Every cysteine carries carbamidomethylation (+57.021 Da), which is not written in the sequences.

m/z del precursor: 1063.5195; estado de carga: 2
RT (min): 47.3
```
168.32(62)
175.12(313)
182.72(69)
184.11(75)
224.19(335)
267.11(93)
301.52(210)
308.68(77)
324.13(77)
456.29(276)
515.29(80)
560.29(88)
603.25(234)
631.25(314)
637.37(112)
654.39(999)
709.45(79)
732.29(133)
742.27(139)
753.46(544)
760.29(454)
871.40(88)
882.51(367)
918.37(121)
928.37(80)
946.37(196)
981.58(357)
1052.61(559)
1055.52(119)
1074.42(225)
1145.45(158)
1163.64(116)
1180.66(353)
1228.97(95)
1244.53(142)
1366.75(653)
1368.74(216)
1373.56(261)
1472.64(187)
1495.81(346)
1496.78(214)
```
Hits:
1. YGDTGHEWQAVEVPTPIAR (confidence 0.99)
Mods: none | Monoisotopic mass: 2125.0229 Da | Error: +0.7 ppm | Explained intensity: 81% | Bond coverage: 10 of 18 | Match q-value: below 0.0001 | Neutral mass: 2125.024 Da | Residues the ladder does not order: Y1-H6, P14-T15, P16-A18
Peak annotations:
- 175.12: y(1)
- 267.11: internal-HE
- 324.13: internal-GHE
- 456.29: y(4)
- 603.25: a(6)
- 631.25: b(6)
- 637.37: y(6)-NH3
- 654.39: y(6)
- 732.29: a(7)
- 742.27: b(7)-H2O
- 753.46: y(7)
- 760.29: b(7)
- 882.51: y(8)
- 918.37: a(8)
- 928.37: b(8)-H2O
- 946.37: b(8)
- 981.58: y(9)
- 1052.61: y(10)
- 1074.42: b(9)
- 1145.45: b(10)
- 1163.64: y(11)-NH3
- 1180.66: y(11)
- 1244.53: b(11)
- 1366.75: y(12)
- 1373.56: b(12)
- 1472.64: b(13)
- 1495.81: y(13)

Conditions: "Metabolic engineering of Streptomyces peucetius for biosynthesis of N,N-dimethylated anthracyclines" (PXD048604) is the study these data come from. Taxon: Streptomyces peucetius subsp. caesius. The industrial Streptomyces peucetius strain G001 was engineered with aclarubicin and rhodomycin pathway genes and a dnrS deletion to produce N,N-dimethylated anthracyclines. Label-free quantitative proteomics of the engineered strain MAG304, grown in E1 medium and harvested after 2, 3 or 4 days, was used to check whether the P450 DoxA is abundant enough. Enzyme used for proteolysis: trypsin. Note that the data were acquired on Q Exactive HF with HCD fragmentation.